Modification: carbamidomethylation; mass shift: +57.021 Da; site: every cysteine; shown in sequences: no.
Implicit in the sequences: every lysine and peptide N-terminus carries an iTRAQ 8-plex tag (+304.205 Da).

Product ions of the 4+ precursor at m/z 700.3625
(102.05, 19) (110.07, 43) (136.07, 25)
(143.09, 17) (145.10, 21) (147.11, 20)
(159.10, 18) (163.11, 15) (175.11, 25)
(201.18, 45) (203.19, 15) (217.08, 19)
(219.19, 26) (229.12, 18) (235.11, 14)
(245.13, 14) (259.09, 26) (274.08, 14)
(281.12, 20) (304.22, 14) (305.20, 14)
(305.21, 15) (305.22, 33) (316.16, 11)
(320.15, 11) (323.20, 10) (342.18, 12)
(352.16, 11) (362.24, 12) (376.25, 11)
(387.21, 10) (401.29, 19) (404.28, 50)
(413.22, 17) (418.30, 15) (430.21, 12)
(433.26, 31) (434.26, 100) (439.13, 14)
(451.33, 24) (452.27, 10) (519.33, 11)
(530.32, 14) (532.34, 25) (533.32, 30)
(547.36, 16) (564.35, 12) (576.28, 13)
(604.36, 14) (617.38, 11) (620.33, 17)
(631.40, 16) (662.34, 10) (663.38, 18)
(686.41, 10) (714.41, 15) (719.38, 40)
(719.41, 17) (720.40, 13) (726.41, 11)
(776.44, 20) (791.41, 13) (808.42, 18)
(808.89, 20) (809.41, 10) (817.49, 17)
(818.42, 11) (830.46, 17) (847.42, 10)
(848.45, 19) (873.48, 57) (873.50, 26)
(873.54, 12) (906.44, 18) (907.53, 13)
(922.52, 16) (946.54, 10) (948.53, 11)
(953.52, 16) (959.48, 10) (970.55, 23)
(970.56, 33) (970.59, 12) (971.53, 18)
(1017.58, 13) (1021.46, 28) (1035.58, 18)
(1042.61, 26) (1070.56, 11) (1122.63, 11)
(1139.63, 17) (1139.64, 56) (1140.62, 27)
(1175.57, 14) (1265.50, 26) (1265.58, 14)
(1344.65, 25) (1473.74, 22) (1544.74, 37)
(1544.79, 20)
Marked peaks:
102.05,immonium E
110.07,immonium H
433.26,b1
532.34,b2
631.40,b3
719.41,y6
776.44,y7
817.49,b4
873.50,y8
948.53,b5
953.52,y9-NH3
970.55,y9
1035.58,b6
1344.65,b9
1544.74,b11
Possible peptides:
1) QVVWMSHGDEAAVLPPGFQVVAR with an M+1 precursor 75%
2) anything else 25%
Neutral mass: 2797.421 Da (M+1 peak)

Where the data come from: The material is from Arachis hypogaea. The sample: run type: fraction series; material: shell; extract: high-pH reversed-phase peptide fraction; itraq channels: mixed treatment conditions. Enzyme used for proteolysis: trypsin. The spectra were recorded on TripleTOF 5600.